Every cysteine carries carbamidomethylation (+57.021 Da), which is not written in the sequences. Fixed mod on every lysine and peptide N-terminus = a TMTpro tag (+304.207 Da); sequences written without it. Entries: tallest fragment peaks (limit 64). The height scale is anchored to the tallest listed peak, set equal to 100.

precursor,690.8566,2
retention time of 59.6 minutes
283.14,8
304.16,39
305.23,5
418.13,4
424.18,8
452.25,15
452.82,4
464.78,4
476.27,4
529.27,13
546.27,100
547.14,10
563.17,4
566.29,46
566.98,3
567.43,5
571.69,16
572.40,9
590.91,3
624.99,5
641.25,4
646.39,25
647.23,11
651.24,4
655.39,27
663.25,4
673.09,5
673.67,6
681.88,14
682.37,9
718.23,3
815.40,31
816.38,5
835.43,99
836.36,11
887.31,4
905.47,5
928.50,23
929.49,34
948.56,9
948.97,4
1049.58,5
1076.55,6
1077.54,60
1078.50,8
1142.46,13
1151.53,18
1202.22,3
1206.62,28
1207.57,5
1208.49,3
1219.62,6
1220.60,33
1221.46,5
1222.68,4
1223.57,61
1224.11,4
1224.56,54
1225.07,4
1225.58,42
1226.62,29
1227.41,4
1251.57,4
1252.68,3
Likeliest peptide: FNPGDIEER, secure, 99%
Bonds covered: 7 of 8 | Source protein: UDP-galactose-lipid carrier transferase (KY5_6253c, A0A291QHT6) | Protein positions: 229-237 | Taxon: Streptomyces formicae | Precursor neutral mass: 1379.699 Da | Residues whose order the peaks leave open: G4-D5
Ions assigned:
283.14,8 none
304.16,39 y2
305.23,5 none
418.13,4 none
424.18,8 a1
452.25,15 b1
452.82,4 none
464.78,4 none
476.27,4 none
529.27,13 y4-NH3
546.27,100 y4
547.14,10 y4 M+1
563.17,4 none
566.29,46 b2
566.98,3 none
567.43,5 none
571.69,16 none
572.40,9 none
590.91,3 none
624.99,5 none
641.25,4 none
646.39,25 b3-NH3
647.23,11 b3-NH3 M+1
651.24,4 none
655.39,27 none
663.25,4 b3
673.09,5 none
673.67,6 none
681.88,14 p-H2O 2+
682.37,9 none
718.23,3 none
815.40,31 y7
816.38,5 y7 M+1
835.43,99 b5
836.36,11 b5 M+1
887.31,4 none
905.47,5 none
928.50,23 none
929.49,34 y8
948.56,9 b6
948.97,4 none
1049.58,5 a7
1076.55,6 none
1077.54,60 b7
1078.50,8 b7 M+1
1142.46,13 none
1151.53,18 none
1202.22,3 none
1206.62,28 b8
1207.57,5 b8 M+1
1208.49,3 none
1219.62,6 none
1220.60,33 none
1221.46,5 none
1222.68,4 none
1223.57,61 none
1224.11,4 none
1224.56,54 none
1225.07,4 none
1225.58,42 none
1226.62,29 none
1227.41,4 none
1251.57,4 none
1252.68,3 none

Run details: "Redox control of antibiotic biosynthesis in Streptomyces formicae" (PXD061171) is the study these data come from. The sample was sourced from Streptomyces formicae. Conditions of this sample: material: whole-cell biomass; medium: SFM agar; time: 5 days growth. Enzyme: trypsin. The spectra come from Orbitrap Eclipse, and fragmentation was by CID. Fragment tolerance: 0.5 m/z.